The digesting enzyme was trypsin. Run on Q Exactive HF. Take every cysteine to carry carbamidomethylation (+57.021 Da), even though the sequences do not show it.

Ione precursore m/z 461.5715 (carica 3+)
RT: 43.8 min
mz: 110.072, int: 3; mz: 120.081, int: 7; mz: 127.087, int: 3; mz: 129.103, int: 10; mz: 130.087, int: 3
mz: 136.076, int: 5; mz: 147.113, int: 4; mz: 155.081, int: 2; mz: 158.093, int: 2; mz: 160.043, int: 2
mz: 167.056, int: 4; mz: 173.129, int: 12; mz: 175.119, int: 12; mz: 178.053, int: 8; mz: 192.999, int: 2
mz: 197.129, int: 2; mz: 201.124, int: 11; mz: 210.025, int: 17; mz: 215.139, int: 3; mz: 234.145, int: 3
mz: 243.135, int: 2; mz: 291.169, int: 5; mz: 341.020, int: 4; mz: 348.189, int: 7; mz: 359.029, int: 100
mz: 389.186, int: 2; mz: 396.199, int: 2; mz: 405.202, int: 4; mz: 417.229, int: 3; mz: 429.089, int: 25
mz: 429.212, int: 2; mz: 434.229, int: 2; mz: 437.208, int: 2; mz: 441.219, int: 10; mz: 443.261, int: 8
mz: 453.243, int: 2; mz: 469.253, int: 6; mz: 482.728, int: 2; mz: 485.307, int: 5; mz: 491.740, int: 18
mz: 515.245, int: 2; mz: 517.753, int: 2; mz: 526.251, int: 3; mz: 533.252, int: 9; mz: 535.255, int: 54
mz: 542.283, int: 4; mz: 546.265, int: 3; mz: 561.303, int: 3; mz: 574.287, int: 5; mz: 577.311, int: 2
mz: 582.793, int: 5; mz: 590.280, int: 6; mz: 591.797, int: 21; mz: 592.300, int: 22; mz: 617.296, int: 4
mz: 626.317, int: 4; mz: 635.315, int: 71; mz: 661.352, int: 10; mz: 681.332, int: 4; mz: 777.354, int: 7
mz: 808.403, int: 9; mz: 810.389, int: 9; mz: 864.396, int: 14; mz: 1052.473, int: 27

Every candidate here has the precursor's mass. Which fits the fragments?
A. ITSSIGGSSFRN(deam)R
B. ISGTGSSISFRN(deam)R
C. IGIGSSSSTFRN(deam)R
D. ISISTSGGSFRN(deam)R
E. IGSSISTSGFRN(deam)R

D. Matched b and y fragment ions: 4 for A, 5 for B, 2 for C, 7 for D and 2 for E.

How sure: fairly confident, 90%
Assignments: 120.081 (immonium F), 158.093 (y1-NH3+), 173.129 (a2+), 175.119 (y1+), 201.124 (b2+), 389.186 (y7-NH3++), 441.219 (y8++), 491.740 (y9++), 526.251 (y10-H2O++), 535.255 (y10++), 582.793 (y11-H2O++), 591.797 (y11++), 592.300 (y11++ isotope), 635.315 (y12++), 864.396 (y8-NH3+), 1052.473 (y10-NH3+)